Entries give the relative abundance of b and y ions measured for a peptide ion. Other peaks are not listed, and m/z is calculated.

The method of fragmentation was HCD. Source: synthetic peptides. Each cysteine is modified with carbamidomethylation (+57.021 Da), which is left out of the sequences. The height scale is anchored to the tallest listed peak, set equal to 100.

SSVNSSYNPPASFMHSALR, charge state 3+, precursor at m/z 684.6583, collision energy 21
607.311	100.0 <y11++>
889.918	58.2 <y16++>
832.896	44.3 <y15++>
664.332	37.2 <y12++>
789.380	35.3 <y14++>
745.864	28.3 <y13++>
388.183	10.5 <b4>
274.140	7.2 <b3>
939.452	7.0 <y17++>
175.071	6.8 <b2>
839.353	6.4 <b8>
475.215	6.3 <b5>
1213.615	5.3 <y11>
558.785	4.9 <y10++>
1116.562	3.2 <y10>
861.440	2.2 <y7>
175.119	2.2 <y1>
583.331	1.7 <y5>
562.247	1.6 <b6>
474.740	1.6 <y8++>

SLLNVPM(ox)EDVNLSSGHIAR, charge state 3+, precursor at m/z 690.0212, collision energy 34
771.372	100.0 <y14++>
727.385	80.0 <y7>
954.512	63.2 <y9>
201.123	62.9 <b2>
1297.650	35.7 <y12>
840.469	34.4 <y8>
640.353	33.9 <y6>
428.250	30.4 <b4>
1053.580	28.0 <y10>
314.207	24.5 <b3>
527.319	23.3 <b5>
1168.607	20.5 <y11>
553.320	17.1 <y5>
246.156	15.9 <y2>
175.119	14.9 <y1>
359.240	12.3 <y3>
722.846	8.0 <y13++>
496.299	7.1 <y4>
1541.738	4.1 <y14>
1444.685	4.0 <y13>
649.328	3.9 <y12++>
248.653	3.5 <y4++>
820.907	3.2 <y15++>
320.680	2.0 <y6++>
364.196	2.0 <y7++>
477.759	1.4 <y9++>
277.164	1.3 <y5++>

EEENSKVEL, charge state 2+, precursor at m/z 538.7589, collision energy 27
132.102	100.0 <y1>
818.425	63.5 <y7>
689.383	50.2 <y6>
575.340	47.7 <y5>
259.092	36.1 <b2>
488.308	26.2 <y4>
945.416	22.7 <b8>
261.145	19.9 <y2>
816.373	18.6 <b7>
360.213	6.4 <y3>
947.468	5.8 <y8>
473.212	5.5 <b8++>
589.210	5.0 <b5>
388.135	4.9 <b3>
717.305	4.8 <b6>
474.238	3.3 <y8++>
409.716	3.2 <y7++>
502.178	1.7 <b4>
345.195	1.6 <y6++>

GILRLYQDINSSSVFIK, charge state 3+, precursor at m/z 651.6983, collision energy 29
959.531	100.0 <b8>
881.473	83.2 <y8>
767.430	36.5 <y7>
716.445	21.5 <b6>
680.398	20.7 <y6>
480.269	20.2 <b8++>
844.504	16.1 <b7>
1072.615	14.0 <b9>
407.265	13.6 <y3>
891.991	10.8 <y15++>
593.366	10.2 <y5>
553.382	8.8 <b5>
1109.584	8.1 <y10>
147.113	7.9 <y1>
171.113	7.6 <b2>
440.298	6.8 <b4>
260.197	6.4 <y2>
422.756	5.0 <b7++>
994.557	4.8 <y9>
506.334	4.2 <y4>
637.349	3.5 <b11++>
536.811	2.7 <b9++>
358.726	2.1 <b6++>
284.197	2.0 <b3>
1186.658	2.0 <b10>
835.449	1.6 <y14++>
593.833	1.6 <b10++>
619.325	1.1 <y11++>
847.449	1.1 <b15++>
497.782	0.8 <y9++>
441.240	0.8 <y8++>
680.865	0.7 <b12++>
1237.642	0.6 <y11>

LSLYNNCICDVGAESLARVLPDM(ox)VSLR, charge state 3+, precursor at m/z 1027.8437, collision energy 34
1052.530	100.0 <y19++>
865.467	88.0 <y16++>
915.001	78.1 <y17++>
201.123	73.7 <b2>
175.119	70.6 <y1>
621.339	68.7 <y5>
1109.072	51.9 <y20++>
972.515	42.1 <y18++>
1189.087	30.7 <y21++>
736.916	27.3 <y13++>
1303.130	25.7 <y23++>
1246.109	25.0 <y22++>
314.207	20.1 <b3>
474.303	15.7 <y4>
836.956	12.3 <y15++>
288.203	11.7 <y2>
1354.148	11.0 <b24++>
375.235	11.0 <y3>
946.503	10.6 <y8>
1484.720	9.9 <y26++>
801.438	9.8 <y14++>
477.271	9.7 <b4>
1384.662	9.4 <y24++>
591.314	8.7 <b5>
693.400	4.3 <y12++>
636.858	4.0 <y11++>
311.173	3.0 <y5++>

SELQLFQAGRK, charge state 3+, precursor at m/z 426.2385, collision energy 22
530.817	100.0 <y9++>
217.082	25.2 <b2>
474.275	21.7 <y8++>
595.338	8.5 <y10++>
410.245	6.9 <y7++>
559.331	4.3 <y5>
819.484	4.1 <y7>
431.272	3.5 <y4>
147.113	3.0 <y1>
353.703	2.9 <y6++>
571.309	2.6 <b5>
706.399	2.5 <y6>
330.166	2.3 <b3>
360.235	1.7 <y3>
280.169	1.0 <y5++>

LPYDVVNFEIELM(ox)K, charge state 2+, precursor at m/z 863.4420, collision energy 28
806.900	100.0 <y13++>
1039.513	64.3 <y8>
1138.581	62.6 <y9>
489.234	49.9 <b4>
211.144	42.7 <b2>
588.303	41.5 <b5>
294.148	35.0 <y2>
536.275	33.3 <y4>
1352.677	33.2 <y11>
407.232	31.3 <y3>
1515.740	29.4 <y12>
925.470	26.6 <y7>
687.371	23.8 <b6>
778.401	23.4 <y6>
649.359	20.7 <y5>
1237.650	19.3 <y10>
374.207	16.2 <b3>
1077.525	15.5 <b9>
1319.652	13.8 <b11>
147.113	12.1 <y1>
801.414	10.3 <b7>
1190.609	8.0 <b10>
948.483	7.3 <b8>
758.374	4.0 <y12++>
1612.793	3.5 <y13>
1432.736	2.8 <b12>
1579.771	0.5 <b13>

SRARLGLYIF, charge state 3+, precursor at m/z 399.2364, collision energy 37
166.086	100.0 <y1>
459.269	50.1 <b8++>
377.738	47.8 <b7++>
321.196	31.2 <b6++>
754.468	20.4 <b7>
917.532	12.4 <b8>
641.384	9.1 <b6>
236.143	6.6 <b4++>
244.140	4.2 <b2>
471.279	2.9 <b4>